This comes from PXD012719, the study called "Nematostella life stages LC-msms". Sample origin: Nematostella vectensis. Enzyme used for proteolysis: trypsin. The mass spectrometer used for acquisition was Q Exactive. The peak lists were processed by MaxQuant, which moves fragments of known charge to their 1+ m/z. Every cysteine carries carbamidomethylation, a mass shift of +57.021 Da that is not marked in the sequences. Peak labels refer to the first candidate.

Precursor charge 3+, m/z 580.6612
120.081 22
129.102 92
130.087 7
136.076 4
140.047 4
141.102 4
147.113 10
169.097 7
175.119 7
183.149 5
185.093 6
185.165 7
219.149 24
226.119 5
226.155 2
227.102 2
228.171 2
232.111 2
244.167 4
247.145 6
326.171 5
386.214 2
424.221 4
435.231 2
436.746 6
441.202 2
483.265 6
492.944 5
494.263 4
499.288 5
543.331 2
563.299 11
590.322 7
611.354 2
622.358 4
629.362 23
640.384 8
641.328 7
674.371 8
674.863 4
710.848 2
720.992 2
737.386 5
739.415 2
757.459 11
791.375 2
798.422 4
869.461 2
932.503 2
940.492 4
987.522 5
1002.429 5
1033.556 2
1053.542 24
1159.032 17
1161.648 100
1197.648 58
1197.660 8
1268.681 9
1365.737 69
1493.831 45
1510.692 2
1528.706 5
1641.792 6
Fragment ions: 129.102: y1-H2O; 1365.737: y12; 1197.648: y10; 1493.831: y13; 219.149: a2; 629.362: y5; 120.081: imm(F); 757.459: y6; 147.113: y1; 1268.681: y11; 674.371: y12-H2O++; 640.384: b6; 130.087: y1-NH3; 590.322: y10-H2O++; 169.097: PA internal; 436.746: y7++; 483.265: b9-H2O++; 247.145: b2; 987.522: y8; 326.171: PID internal; 674.863: y12-NH3++; 494.263: y8++; 141.102: PA-CO internal; 441.202: PIDD internal; 543.331: b5; 227.102: PE internal; 611.354: y5-H2O; 228.171: VK internal; 226.155: KP internal
Best candidate: FVKPAPIDDKPEQKK
Confidence in the match: 0.99
Close rivals: none found
Modifications: none
Calculated mass: 1738.9618 Da
Error: +0.0 ppm
Share of listed intensity explained: 62%
From protein: serine--tRNA ligase (NEMVEDRAFT_v1g239510, A7RN37)
Measured neutral mass: 1738.962 Da
Order not fixed by the main ion series: F1-V2, P11-K14